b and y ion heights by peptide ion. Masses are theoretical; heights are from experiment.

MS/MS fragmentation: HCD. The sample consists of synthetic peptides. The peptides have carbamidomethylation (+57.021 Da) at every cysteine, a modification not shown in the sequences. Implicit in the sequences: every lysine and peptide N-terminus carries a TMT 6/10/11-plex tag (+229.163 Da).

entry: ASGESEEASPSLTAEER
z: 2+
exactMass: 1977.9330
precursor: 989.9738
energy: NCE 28
moz: [304.162, 989.490, 990.458, 1077.490]
intensity: [1, 5, 100, 1]
assignment: ["y2", "y9", "b8", "b9"]

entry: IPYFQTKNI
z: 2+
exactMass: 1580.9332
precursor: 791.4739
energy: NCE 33
moz: [343.254, 440.307, 603.403, 620.350, 668.905, 704.450, 725.927, 750.439, 832.509, 878.497, 979.577, 1142.641, 1239.693]
intensity: [100, 2, 6, 13, 4, 8, 6, 2, 6, 2, 7, 3, 63]
assignment: ["b1", "b2", "y3", "y8++", "b7++", "y4", "b8++", "b4", "y5", "b5", "y6", "y7", "y8"]

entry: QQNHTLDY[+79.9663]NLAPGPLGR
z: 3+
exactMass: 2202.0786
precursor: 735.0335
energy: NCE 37
moz: [175.119, 232.140, 298.679, 358.229, 369.198, 419.722, 442.277, 476.264, 486.287, 499.299, 533.778, 596.352, 600.330, 655.292, 667.389, 712.314, 737.389, 768.856, 780.473, 804.374, 838.437, 894.516, 951.521, 1066.548, 1137.545, 1252.572, 1365.656, 1466.704]
intensity: [9, 5, 7, 5, 26, 28, 7, 9, 9, 10, 34, 100, 29, 18, 37, 45, 16, 8, 11, 2, 5, 9, 3, 3, 6, 9, 6, 2]
assignment: ["y1", "y2", "y6++", "b1", "b4++", "b5++", "y4", "b6++", "b2", "y5", "b7++", "y6", "b3", "b8++", "y7", "b9++", "b4", "b10++", "y8", "b11++", "b5", "y9", "b6", "b7", "y10", "y11", "y12", "y13"]

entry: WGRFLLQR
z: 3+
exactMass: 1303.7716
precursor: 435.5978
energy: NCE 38
moz: [175.119, 208.634, 303.178, 315.190, 388.724, 416.262, 416.761, 445.272, 473.271, 501.808, 529.346, 565.837, 676.414, 889.537]
intensity: [100, 2, 31, 49, 15, 90, 2, 49, 20, 21, 38, 19, 25, 3]
assignment: ["y1", "y3++", "y2", "b3++", "b4++", "y3", "y6++", "y7++", "b2", "b6++", "y4", "b7++", "y5", "y7"]